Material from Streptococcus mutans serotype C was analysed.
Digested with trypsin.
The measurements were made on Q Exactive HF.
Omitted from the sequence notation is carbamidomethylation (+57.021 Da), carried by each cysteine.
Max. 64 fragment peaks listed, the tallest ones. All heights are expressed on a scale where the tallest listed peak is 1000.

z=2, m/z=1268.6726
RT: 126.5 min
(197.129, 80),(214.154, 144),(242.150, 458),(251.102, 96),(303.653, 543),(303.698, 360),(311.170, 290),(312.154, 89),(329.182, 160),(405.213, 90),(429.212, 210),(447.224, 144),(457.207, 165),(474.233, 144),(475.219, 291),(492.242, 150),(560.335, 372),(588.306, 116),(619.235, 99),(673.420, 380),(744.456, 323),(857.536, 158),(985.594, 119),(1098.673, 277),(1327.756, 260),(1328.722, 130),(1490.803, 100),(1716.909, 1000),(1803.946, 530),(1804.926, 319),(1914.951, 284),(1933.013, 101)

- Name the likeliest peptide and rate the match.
  QLSYLQSPEYNDLQLALTQLAK
Match confidence: 99%
Competing matches: none

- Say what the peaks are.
  1716.909 y15, 1803.946 y16, 242.150 b2, 673.420 y6, 560.335 y5, 744.456 y7, 475.219 b4-NH3, 311.170 b3-H2O, 1914.951 y17-NH3, 1098.673 y10, 1327.756 y12, 329.182 b3, 857.536 y8, 492.242 b4, 214.154 a2, 474.233 b4-H2O, 985.594 y9, 588.306 b5-NH3, 1490.803 y13, 619.235 PEYND internal, 251.102 SY internal, 405.213 YLQ internal, 312.154 b3-NH3